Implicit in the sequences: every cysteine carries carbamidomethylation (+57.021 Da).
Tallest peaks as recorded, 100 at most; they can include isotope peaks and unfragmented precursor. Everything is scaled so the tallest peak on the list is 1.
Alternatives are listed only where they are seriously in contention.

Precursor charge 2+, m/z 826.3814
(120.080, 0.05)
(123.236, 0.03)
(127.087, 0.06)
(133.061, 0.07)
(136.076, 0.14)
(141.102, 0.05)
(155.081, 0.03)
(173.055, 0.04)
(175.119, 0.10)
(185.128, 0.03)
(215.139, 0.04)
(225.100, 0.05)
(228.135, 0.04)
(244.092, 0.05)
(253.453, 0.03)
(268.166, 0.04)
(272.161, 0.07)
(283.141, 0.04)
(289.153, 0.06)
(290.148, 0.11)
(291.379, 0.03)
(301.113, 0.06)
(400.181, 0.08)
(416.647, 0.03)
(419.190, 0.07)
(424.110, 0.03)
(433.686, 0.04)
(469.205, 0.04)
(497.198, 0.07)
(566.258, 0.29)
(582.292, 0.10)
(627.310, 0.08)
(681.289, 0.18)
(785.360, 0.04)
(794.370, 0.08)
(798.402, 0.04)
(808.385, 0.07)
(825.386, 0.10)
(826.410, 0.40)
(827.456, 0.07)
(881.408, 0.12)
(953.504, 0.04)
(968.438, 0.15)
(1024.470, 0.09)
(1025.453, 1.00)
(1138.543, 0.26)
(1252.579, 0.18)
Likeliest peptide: VGDQNLGSSLN(+0.98)FEDR, 99%
Chemical formula: C68H106N20O28
Theoretical neutral mass: 1650.7485 Da
Precursor error: -0.2 ppm
Share of listed intensity explained: 62%
Bonds covered: 11 of 14
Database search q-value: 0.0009
Protein match: Lipid A deacylase PagL (pagL, Q9HVD1)
Observed mass: 1650.748 Da
Order not shown by the fragments: V1-Q4
Matched peaks: immonium F 120.08, internal-GD 173.06, y1 175.12, internal-NL 228.14, internal-DQ 244.09, y2 290.15, internal-GDQ 301.11, b4 400.18, y3 419.19, b5-NH3 497.20, y4 566.26, b6 627.31, y5 681.29, y6 794.37, y7 881.41, y8 968.44, y9 1025.45, y10 1138.54, y11 1252.58

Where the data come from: The sample was prepared from Pseudomonas aeruginosa BWHPSA046. The sample: strain: PAO1; material: total cell lysate; extract: streptavidin enrichment of desthiobiotin-clicked proteins. Proteins were subjected to digestion with trypsin. Measured on Q Exactive Plus. Note that fragments of known charge are reported as if singly charged.